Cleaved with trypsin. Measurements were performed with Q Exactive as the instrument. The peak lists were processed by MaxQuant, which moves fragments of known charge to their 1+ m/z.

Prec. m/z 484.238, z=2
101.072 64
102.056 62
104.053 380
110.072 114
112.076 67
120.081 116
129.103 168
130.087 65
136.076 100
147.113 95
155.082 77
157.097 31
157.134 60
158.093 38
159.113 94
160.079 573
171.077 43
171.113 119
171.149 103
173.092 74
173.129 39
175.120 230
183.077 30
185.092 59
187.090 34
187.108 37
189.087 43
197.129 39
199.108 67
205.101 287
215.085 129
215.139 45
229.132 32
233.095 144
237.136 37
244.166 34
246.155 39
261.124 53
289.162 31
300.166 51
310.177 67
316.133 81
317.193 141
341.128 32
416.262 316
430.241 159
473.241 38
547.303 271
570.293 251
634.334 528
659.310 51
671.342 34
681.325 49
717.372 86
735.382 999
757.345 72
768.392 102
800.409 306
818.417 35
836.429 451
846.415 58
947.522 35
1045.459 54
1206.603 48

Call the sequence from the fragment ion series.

The neutral mass of the precursor (m/z 484.238, 2+) is 966.461 Da.

Beginning at water plus a proton (19.018), read the y ions from the C-terminus:
y1 175.120: +156.102 = R
y2 246.155: +71.035 = A
y3 317.193: +71.038 = A
y4 416.262: +99.069 = V
y5 547.303: +131.041 = M
y6 634.334: +87.031 = S
y7 735.382: +101.048 = T
y8 836.429: +101.047 = T
From: last y ion; to: whole peptide (MH+); difference: 131.04 = M

matched_peptide = MTTSMVAAR; calculated_mass = 966.463 Da.

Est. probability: 0.99
Interpreted peaks: 104.053 [immonium M], 158.093 [y1-NH3], 171.077 [internal TS-H2O], 171.113 [internal VA], 175.120 [y1], 189.087 [internal TS], 205.101 [a2], 215.085 [b2-H2O], 229.132 [y2-NH3], 233.095 [b2], 246.155 [y2], 300.166 [y3-NH3], 316.133 [b3-H2O], 317.193 [y3], 416.262 [y4], 547.303 [y5], 634.334 [y6], 717.372 [y7-H2O], 735.382 [y7], 818.417 [y8-H2O], 836.429 [y8]